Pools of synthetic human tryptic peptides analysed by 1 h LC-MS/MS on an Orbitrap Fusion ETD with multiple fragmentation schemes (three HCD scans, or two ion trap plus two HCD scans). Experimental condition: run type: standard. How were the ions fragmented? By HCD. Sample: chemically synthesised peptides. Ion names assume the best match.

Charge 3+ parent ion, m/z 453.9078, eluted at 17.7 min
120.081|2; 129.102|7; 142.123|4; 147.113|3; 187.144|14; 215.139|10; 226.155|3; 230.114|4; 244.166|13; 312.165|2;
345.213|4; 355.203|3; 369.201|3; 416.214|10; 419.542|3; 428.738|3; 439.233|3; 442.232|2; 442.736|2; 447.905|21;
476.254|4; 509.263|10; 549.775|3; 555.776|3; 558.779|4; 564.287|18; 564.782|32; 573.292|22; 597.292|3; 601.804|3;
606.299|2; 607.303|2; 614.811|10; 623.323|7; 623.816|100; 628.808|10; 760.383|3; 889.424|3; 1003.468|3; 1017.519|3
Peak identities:
120.081: imm(F)
129.102: y1-H2O
147.113: y1
187.144: a2
215.139: b2
226.155: y2-H2O
230.114: internal TQ
244.166: y2
312.165: y5^2
345.213: y3
369.201: b6^2
416.214: y10^3
442.736: b7^2
447.905: precursor-H2O^3
476.254: y4
509.263: y8^2
549.775: b9-H2O^2
558.779: b9^2
564.287: y9-H2O^2
564.782: y9-NH3^2
573.292: y9^2
606.299: y5-NH3
607.303: b10^2
614.811: y10-H2O^2
623.323: y5
623.816: y10^2
760.383: y6
889.424: y7
1017.519: y8
Match: ITQKEHFMTPK
Probability: 99%
Elemental formula: C61H98N16O17S | Matched intensity: 90% | Observed mass: 1358.702 Da | Residues whose order the peaks leave open: none